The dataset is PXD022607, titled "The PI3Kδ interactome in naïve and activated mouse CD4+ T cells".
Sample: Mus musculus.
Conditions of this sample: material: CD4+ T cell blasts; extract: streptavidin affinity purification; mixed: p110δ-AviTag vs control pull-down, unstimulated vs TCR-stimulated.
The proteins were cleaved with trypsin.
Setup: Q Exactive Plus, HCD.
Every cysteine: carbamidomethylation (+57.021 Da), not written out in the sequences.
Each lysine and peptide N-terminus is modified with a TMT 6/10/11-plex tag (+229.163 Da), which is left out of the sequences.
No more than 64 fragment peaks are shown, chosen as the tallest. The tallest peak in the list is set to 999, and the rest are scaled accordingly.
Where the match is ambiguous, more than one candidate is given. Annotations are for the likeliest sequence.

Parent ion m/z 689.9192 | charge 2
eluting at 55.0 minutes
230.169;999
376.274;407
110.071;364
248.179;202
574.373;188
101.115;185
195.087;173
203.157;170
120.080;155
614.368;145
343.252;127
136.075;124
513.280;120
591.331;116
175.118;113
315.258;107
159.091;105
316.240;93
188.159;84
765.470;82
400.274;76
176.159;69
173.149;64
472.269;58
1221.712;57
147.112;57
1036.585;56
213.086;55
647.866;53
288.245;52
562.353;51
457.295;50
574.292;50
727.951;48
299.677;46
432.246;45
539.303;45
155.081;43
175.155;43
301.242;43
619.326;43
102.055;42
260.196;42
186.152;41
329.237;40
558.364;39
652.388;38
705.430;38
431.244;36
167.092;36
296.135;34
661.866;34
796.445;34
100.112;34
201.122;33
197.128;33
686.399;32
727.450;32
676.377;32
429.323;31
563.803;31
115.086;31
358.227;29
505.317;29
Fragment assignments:
376.274  y1 +K
539.303  y2 +M[Dioxidation]
652.388  y3 +I
765.470  y4 +L
1036.585  y7 +GVD
343.252  b1 +I
400.274  b2 +G
614.368  b4 +VD
727.450  b5 +L
315.258  a1
230.169  whole tag
Candidate: IGVDLIM[Dioxidation]K
Assignment confidence: fairly high, 90%
Other contenders: none found
Bond coverage: 6 of 7 | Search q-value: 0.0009 | Neutral mass: 1377.824 Da